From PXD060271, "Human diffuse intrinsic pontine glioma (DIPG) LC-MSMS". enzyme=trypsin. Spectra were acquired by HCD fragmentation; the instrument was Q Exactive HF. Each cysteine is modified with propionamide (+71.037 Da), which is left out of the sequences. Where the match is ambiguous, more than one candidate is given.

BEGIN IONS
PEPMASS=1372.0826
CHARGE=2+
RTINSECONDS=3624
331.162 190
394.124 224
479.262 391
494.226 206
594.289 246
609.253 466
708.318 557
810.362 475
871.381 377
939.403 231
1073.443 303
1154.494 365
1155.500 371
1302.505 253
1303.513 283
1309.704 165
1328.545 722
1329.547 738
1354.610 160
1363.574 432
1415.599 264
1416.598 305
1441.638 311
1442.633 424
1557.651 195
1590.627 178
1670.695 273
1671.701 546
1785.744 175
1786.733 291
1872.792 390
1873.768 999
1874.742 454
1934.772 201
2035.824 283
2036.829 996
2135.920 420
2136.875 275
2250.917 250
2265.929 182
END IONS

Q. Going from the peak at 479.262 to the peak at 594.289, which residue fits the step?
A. The spacing of 115.027 matches aspartate (D), whose residue mass is 115.027.

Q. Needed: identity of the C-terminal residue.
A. Lysine, written K.

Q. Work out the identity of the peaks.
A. 479.262: y4, 594.289: y5 +D, 810.362: y7 +SE, 939.403: y8 +E, 1154.494: y10 +SQ, 1328.545: y11 +C, 1441.638: y12 +I, 1670.695: y14 +ND, 1785.744: y15 +D, 2035.824: y17 +YS, 331.162: b3 +SKD, 494.226: b4 +Y, 609.253: b5 +D, 708.318: b6 +V, 871.381: b7 +Y, 1073.443: b9 +SD, 1302.505: b11 +ND, 1415.599: b12 +I, 1786.733: b15-H2O, 1363.574: parent-NH3^2+, 394.124: int DYD, 1155.500: y10 isotope, 1303.513: b11 isotope, 1329.547: y11 isotope, 1416.598: b12 isotope, 1442.633: y12 isotope, 1671.701: y14 isotope

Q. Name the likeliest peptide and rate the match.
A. SKDYDVYSDNDICSQESEDNFAK (fairly high, 90%)